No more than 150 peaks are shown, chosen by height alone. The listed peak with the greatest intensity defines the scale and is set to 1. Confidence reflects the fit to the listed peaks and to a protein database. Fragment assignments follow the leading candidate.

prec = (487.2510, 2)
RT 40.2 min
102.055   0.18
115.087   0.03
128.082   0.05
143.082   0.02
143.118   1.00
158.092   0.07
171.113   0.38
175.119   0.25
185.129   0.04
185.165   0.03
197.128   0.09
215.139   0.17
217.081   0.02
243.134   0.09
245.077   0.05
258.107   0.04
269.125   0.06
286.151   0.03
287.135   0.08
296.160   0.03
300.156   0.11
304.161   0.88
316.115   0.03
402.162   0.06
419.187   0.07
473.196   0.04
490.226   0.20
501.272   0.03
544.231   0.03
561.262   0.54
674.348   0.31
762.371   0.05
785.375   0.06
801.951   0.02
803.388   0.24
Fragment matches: 175.119 [y(1) +R], 304.161 [y(2) +E], 419.187 [y(3) +D], 490.226 [y(4) +A], 561.262 [y(5) +A], 674.348 [y(6) +L], 803.388 [y(7) +E], 171.113 [b(2) +GL], 300.156 [b(3) +E], 158.092 [y(1)-17], 286.151 [y(2)-18], 287.135 [y(2)-17], 402.162 [y(3)-17], 473.196 [y(4)-17], 544.231 [y(5)-17], 785.375 [y(7)-18], 143.118 [a(2)], 115.087 [int. AA-28], 143.082 [int. AA], 185.129 [int. LA], 215.139 [int. LE-28], 217.081 [int. DE-28], 243.134 [int. LE], 245.077 [int. DE], 258.107 [int. AAD], 316.115 [int. ADE], 102.055 [E immonium]
Candidate: GLELAADER (0.99)
PTMs: none; Precursor mass error: -0.2 ppm; Intensity explained: 93%; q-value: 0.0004; From protein: NAD-dependent epimerase/dehydratase family protein (JK351_11940, A0A8T5C4A5); Protein's organism: Haloferax volcanii; Neutral mass: 972.487 Da

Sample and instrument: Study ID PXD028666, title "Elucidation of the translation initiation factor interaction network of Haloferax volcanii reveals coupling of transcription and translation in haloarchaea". The analysed material came from Haloferax volcanii. Experimental condition: material: cytoplasmic extract, nickel affinity eluate; extract: His6-tag co-affinity isolation, tryptic digest. Digested with trypsin. Data were collected with HCD fragmentation on LTQ Orbitrap Velos.